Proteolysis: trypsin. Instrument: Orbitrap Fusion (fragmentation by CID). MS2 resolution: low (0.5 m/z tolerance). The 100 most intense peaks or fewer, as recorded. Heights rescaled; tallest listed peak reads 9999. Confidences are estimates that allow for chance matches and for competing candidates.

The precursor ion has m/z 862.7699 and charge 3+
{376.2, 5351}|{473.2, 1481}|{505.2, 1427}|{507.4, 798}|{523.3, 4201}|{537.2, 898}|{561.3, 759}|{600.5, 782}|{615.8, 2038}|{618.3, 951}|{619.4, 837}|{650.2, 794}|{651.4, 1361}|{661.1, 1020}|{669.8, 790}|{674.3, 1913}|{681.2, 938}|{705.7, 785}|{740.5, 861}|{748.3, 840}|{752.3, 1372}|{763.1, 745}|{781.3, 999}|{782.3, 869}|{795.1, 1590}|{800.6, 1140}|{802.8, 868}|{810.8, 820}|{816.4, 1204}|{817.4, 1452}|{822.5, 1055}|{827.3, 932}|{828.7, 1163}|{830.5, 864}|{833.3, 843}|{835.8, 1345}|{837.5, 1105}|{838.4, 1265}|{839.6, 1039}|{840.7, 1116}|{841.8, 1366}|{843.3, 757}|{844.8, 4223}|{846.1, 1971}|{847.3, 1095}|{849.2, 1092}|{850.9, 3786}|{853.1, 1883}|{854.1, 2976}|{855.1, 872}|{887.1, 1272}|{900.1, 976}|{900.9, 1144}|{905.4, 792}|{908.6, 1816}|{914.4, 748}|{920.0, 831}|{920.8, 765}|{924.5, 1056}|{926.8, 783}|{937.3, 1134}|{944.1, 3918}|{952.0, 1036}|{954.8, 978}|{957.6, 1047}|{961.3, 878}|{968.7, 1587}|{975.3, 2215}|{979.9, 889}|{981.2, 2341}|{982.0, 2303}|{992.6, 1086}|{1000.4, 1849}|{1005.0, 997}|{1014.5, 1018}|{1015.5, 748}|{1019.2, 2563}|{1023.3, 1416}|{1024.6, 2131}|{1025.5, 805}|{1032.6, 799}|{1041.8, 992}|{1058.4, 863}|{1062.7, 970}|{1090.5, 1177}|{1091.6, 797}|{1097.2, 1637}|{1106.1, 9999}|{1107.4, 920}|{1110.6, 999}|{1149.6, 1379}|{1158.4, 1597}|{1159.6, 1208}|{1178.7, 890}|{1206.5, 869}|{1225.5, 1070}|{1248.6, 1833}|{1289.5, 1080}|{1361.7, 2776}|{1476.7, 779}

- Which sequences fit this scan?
  - (tmt)-IAFLGDDESALDNDETQFK(tmt) - firm

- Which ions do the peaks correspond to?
  y1 = 376.2 | y2 = 523.3 | b3 = 561.3 | y3 = 651.4 | y9(2+) = 669.8 | b4 = 674.3 | b11(2+) = 681.2 | y10(2+) = 705.7 | y4 = 752.3 | b17(2+) = 1032.6 | b8 = 1090.5 | b8 M+1 = 1091.6 | b18(2+) = 1106.1 | y7 = 1110.6 | y8 = 1225.5 | b10 = 1248.6 | b11 = 1361.7 | b12 = 1476.7

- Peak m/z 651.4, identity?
  m/z 651.4 corresponds to y3, i.e. the last 3 residues (QFK), charge 1+.

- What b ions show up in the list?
  b3, b4, b8, b10, b11, b12, b17 and b18.